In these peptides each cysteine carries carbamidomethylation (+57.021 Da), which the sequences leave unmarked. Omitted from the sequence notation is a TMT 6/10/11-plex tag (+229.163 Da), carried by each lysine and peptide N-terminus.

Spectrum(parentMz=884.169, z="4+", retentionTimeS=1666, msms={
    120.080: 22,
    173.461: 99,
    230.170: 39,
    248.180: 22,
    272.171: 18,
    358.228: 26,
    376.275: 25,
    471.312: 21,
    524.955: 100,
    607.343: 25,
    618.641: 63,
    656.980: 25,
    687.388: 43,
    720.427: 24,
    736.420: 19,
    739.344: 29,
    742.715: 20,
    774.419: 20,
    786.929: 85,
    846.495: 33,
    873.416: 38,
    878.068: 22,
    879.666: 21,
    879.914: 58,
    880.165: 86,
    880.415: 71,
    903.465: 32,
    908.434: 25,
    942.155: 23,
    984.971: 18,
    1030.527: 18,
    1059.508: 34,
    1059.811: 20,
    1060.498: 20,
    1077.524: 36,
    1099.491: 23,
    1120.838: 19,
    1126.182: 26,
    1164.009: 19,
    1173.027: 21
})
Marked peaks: y2 (272.171); y15+++ (618.641); y16++ (984.971); y16+++ (656.980); b1 (358.228); b2 (471.312); b4 (687.388); b5 (774.419); b6 (903.465); b8 (1077.524); y18-NH3++ (1099.491); y19-NH3++ (1164.009); b8-H2O (1059.508); b8-NH3 (1060.498); prec-H2O++++ (879.666); prec-NH3++++ (879.914); imm(F) (120.080); cleaved tag (230.170); prec-NH3++++ 13C (880.165); prec-NH3++++ 13C2 (880.415)
Likeliest peptide: QLSESESSLEMDDERYFNEMSAQGLRPR
Estimated confidence: 0.90
Theoretical neutral mass: 3532.6402 Da
Matched intensity: 50%
Backbone bonds with an ion: 9 of 27
Measured neutral mass: 3532.647 Da
Residues whose order the peaks leave open: S3-E4, L9-D12, E14-R26, P27-R28

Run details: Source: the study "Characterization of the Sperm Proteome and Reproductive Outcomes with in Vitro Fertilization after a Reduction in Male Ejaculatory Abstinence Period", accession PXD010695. Source species: Homo sapiens. The sample: material: sperm from semen; clinical group: normal. Protease used: trypsin. The instrument was Orbitrap Fusion, and the fragmentation method was HCD.